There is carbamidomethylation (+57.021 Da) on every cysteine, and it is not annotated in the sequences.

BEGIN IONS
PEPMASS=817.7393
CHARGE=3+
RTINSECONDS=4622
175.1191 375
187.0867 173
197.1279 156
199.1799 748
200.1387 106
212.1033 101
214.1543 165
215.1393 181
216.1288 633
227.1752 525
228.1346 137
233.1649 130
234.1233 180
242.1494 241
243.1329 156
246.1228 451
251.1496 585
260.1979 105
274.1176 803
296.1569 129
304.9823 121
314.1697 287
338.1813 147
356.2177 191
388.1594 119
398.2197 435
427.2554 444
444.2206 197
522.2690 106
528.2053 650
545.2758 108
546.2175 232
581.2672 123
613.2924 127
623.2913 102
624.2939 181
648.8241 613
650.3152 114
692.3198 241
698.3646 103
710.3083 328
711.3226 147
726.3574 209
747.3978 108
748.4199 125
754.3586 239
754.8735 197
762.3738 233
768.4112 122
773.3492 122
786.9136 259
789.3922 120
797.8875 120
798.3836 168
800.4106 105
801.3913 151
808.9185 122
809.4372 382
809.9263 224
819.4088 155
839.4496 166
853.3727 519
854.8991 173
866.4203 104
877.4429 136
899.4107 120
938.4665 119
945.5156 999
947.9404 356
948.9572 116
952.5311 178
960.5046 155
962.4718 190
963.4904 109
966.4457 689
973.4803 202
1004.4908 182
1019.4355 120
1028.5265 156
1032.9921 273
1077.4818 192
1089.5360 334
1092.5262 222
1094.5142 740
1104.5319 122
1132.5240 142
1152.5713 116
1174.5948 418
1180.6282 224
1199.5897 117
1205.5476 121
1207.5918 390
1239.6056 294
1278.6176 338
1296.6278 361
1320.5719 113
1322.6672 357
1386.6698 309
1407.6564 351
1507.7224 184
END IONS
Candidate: SWLGLWNSPNPPEPESRDEIK (confidence 0.99)
Calculated mass: 2450.1866 Da; Mass error: +3.8 ppm; Bonds covered: 12 of 20; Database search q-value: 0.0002; Neutral mass: 2450.196 Da; Order not fixed by the main ion series: S1-W2, P9-N10, P12-E13, P14-E15, S16-E19, I20-K21
Fragment annotation: 246.1228 (a2) | 260.1979 (y2) | 274.1176 (b2) | 388.1594 (internal-WNS) | 444.2206 (b4) | 648.8241 (y11(2+)) | 747.3978 (y6) | 754.3586 (y13(2+)) | 797.8875 (y14(2+)) | 798.3836 (y14(2+) M+1) | 854.8991 (y15(2+)) | 947.9404 (y16(2+)) | 973.4803 (y8) | 1004.4908 (y17(2+)) | 1032.9921 (y18(2+)) | 1089.5360 (y19(2+)) | 1199.5897 (y10) | 1278.6176 (y11-H2O) | 1296.6278 (y11) | 1507.7224 (y13)

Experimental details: The proteins were cleaved with trypsin. Mass spectrometer: Q Exactive HF-X. Fragmentation method: HCD.